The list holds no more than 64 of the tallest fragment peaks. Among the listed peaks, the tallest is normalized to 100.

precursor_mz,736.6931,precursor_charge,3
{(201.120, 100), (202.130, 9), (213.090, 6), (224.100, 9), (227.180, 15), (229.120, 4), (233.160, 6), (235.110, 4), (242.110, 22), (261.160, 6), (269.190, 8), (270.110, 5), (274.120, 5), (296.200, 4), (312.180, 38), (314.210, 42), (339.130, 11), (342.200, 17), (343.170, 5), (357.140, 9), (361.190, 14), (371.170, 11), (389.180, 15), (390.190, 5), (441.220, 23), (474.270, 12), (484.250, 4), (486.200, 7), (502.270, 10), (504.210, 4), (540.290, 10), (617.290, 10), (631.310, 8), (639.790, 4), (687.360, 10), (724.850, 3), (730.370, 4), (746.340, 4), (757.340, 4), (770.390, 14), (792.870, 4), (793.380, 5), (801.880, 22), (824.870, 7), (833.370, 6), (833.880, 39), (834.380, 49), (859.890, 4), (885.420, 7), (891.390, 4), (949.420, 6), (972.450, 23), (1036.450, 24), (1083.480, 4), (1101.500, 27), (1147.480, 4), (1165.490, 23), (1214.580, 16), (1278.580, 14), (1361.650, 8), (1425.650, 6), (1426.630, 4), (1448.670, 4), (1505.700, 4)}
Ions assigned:
mz,ion
312.180,y2
441.220,y3
540.290,y4
687.360,y5
834.380,y6
949.420,y7
1036.450,y8
1165.490,y9
1278.580,y10
639.790,y10^2
1425.650,y11
833.880,y14^2
891.390,y15^2
201.120,b2
314.210,b3
770.390,y6-CH4SO
885.420,y7-CH4SO
972.450,y8-CH4SO
1101.500,y9-CH4SO
1147.480,y9-H2O
1214.580,y10-CH4SO
1361.650,y11-CH4SO
1505.700,y13-CH4SO
801.880,y14-CH4SO^2
824.870,y14-H2O^2
296.200,b3-H2O
229.120,LD internal
235.110,SF internal
261.160,FL internal
270.110,DPG internal
342.200,LLD internal
357.140,DPGS internal
389.180,PGSF internal
631.310,PGSFLE internal
Sequence: SLLLDPGSFLESDM(+15.99)FVEHR
Confidence: 0.99
Other contenders: none found
Chemical formula: C98H150N24O32S
Calculated mass: 2207.0569 Da
Cleavages seen: 14 of 18
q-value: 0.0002
Protein: Propionyl-CoA carboxylase beta chain, mitochondrial (Pccb, P07633)
Residues: 73-91
Taxon: Rattus norvegicus
Order not shown by the fragments: S1-L2, P6-S8, H18-R19

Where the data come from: Sample from Rattus norvegicus. The study compares the hepatotoxicity of 3-n-butylphthalide and its major metabolites in primary human and rat hepatocytes, and maps covalent protein adducts formed by the reactive metabolite 3-OH-NBP. It also tests whether glutathione or N-acetylcysteine reduces these adducts. The single deposited run appears to be a control sample from rat hepatocytes. Proteolysis was carried out with trypsin. Which instrument? Q Exactive HF-X.